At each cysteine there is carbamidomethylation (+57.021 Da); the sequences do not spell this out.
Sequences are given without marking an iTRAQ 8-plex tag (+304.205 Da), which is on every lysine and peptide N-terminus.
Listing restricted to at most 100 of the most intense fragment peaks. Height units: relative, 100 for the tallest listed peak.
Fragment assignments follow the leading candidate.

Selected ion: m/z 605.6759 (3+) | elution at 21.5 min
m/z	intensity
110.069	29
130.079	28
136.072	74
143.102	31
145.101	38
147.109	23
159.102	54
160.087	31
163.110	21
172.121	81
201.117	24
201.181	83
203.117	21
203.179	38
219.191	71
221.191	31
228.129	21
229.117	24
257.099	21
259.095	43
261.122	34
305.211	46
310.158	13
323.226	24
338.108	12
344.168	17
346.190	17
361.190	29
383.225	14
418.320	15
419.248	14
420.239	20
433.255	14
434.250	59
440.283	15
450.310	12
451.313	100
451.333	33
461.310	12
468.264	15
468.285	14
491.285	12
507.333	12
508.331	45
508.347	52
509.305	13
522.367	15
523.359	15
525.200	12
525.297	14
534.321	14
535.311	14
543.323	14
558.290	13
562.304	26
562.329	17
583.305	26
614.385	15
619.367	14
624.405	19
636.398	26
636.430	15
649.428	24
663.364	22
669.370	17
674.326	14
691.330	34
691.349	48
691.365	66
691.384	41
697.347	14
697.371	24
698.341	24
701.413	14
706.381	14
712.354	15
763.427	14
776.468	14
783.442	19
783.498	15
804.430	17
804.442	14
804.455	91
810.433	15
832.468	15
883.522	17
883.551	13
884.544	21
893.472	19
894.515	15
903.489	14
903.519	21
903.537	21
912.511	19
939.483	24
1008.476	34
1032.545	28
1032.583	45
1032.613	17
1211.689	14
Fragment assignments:
y(1)+: 451.31
y(2)+: 508.35
y(3)+: 636.40
y(5)+: 912.51
y(9)++: 691.38
b(1)+: 434.25
b(2)+: 562.30
b(3)+: 691.35
b(4)+: 804.44
b(5)+: 903.52
b(6)+: 1032.55
y(3)-NH3+: 619.37
y(5)-H2O+: 894.52
b(3)-NH3+: 674.33
a(2)+: 534.32
a(3)+: 663.36
tag ion: 305.21
Putative peptide: EQELVEFQGK [99%]
Modifications: only the fixed ones
Explained intensity: 21%
Cleavages seen: 9 of 9
Measured neutral mass: 1814.006 Da

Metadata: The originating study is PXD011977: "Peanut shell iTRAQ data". The sample under study is from Arachis hypogaea. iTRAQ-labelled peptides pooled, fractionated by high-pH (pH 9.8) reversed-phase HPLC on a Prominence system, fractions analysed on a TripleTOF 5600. Experimental condition: run type: fraction series; material: shell; extract: high-pH reversed-phase peptide fraction; itraq channels: mixed treatment conditions. The protein sample was treated with trypsin for digestion. Instrument for these spectra: TripleTOF 5600.